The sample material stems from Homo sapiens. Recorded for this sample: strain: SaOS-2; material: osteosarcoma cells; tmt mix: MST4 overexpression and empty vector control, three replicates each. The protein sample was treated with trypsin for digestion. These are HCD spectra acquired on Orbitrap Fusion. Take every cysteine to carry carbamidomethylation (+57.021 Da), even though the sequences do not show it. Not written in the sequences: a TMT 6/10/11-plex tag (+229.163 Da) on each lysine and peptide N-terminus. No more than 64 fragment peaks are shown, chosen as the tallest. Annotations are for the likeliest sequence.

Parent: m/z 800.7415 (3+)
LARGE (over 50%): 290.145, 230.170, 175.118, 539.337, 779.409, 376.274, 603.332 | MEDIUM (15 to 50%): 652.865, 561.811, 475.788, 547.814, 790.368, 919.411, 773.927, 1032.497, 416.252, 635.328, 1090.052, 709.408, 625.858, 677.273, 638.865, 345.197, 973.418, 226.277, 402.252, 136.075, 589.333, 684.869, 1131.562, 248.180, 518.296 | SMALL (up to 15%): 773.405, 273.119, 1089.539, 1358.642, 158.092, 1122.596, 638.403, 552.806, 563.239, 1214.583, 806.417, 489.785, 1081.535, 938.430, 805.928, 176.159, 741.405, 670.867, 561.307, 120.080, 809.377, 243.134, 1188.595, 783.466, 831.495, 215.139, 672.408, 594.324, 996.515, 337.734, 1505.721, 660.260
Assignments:
  175.12 y1 +R
  290.15 y2 +D
  563.24 y5 +ASD
  790.37 y7 +LN
  919.41 y8 +E
  1032.50 y9 +L
  1131.56 y10 +V
  345.20 b1 +D
  831.50 b3 +KE
  416.25 b3²⁺
  489.79 b4²⁺ +F
  518.30 b5²⁺ +G
  561.81 b6²⁺ +S
  635.33 b7²⁺ +M[+15.9949]
  684.87 b8²⁺ +V
  741.41 b9²⁺ +L
  805.93 b10²⁺ +E
  158.09 y1-NH3
  273.12 y2-NH3
  660.26 y6-NH3
  1358.64 y13-CH4SO
  1505.72 y14-CH4SO
  552.81 b6-H2O²⁺
  779.41 prec-CH4SO³⁺
  120.08 imm F
  230.17 tag ion
Potential peptides: {"DKEFGSM[+15.9949]VLELNASDDR": "very strong"}
Modifications: oxidation on M7
Elemental formula: C96[13C]8H168N24[15N]2O36S
Monoisotopic mass: 2399.2044 Da
Mass error: -0.7 ppm
Matched intensity: 49%
Bonds covered: 12 of 16
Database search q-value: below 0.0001
Source protein: Replication factor C subunit 5 (RFC5, P40937)
Position in protein: 80-96
Species: Homo sapiens
Neutral mass: 2399.203 Da
Order not shown by the fragments: K2-E3, L11-N12, A13-D15